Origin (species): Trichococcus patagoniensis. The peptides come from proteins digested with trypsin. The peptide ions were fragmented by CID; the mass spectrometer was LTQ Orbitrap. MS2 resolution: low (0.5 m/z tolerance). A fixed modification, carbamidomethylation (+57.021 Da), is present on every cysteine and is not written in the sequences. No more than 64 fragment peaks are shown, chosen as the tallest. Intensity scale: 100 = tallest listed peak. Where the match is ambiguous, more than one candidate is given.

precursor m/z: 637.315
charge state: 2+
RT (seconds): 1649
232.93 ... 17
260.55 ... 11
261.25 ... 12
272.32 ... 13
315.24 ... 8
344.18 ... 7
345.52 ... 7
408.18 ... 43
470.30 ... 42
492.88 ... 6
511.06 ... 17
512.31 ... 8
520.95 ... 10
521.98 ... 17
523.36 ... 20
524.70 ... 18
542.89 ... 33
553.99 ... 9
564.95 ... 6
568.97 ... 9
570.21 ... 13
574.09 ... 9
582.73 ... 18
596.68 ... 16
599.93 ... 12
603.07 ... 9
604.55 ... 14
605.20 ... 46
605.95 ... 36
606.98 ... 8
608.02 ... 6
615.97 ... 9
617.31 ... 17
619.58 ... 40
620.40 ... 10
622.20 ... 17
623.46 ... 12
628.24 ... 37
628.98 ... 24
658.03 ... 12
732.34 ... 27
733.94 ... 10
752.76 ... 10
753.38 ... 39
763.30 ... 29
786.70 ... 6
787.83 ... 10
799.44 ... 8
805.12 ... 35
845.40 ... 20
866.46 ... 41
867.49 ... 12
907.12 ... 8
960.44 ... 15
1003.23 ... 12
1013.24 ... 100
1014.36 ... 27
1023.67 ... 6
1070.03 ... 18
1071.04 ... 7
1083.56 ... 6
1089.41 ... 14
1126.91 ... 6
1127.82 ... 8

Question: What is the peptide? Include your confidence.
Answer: M[Oxidation]IM[Oxidation]LIESGYGK (confidence 0.99)

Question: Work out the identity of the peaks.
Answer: 1013.24: y(9), 408.18: b(3), 866.46: y(8), 753.38: y(7), 628.24: prec-H2O^2, 763.30: b(6), 1014.36: y(9) 13C, 232.93: a(2), 511.06: y(5), 622.20: y(6)-H2O, 867.49: y(8) 13C, 261.25: b(2), 520.95: b(4), 907.12: b(8)

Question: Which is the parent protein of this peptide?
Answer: Sodium/proton antiporter (CPA1 family) (C8U37_10616, A0A2T5IM33), residues 133 to 143.